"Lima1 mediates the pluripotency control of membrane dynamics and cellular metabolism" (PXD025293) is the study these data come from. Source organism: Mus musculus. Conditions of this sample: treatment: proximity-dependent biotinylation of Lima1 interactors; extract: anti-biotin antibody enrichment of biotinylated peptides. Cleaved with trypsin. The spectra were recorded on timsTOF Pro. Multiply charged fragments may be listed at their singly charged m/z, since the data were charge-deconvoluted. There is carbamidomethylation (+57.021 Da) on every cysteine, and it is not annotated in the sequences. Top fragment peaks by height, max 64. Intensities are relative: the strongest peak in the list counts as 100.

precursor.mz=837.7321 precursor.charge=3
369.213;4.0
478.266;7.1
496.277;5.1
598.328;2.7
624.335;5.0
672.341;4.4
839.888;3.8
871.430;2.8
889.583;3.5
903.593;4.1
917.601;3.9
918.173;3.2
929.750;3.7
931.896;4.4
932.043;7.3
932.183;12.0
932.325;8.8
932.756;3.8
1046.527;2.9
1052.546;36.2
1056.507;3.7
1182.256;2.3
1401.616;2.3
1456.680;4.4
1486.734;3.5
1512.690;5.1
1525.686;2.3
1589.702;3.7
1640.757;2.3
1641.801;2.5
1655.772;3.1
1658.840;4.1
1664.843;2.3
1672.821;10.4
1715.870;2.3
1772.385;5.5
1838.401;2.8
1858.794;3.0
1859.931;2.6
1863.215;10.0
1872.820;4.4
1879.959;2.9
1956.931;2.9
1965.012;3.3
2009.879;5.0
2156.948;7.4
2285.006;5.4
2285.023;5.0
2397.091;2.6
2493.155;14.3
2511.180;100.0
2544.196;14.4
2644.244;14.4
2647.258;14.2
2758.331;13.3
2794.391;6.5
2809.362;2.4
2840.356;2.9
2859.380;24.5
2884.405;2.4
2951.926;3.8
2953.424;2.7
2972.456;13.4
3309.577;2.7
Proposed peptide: LIQFHFHWGSSDGQGSEHTVNK - 0.90
Precursor error: +0.7 ppm | Share of listed intensity explained: 29% | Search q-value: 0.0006 | Residues the ladder does not order: F6-D12, G15-E17, H18-K22
Labelled peaks: y5 (598.328); y8 (871.430); y10 (1056.507); b13 (1512.690); b14 (1640.757); y17 (1872.820); y18 (2009.879); y19 (2156.948); y20 (2285.006); prec (2511.180)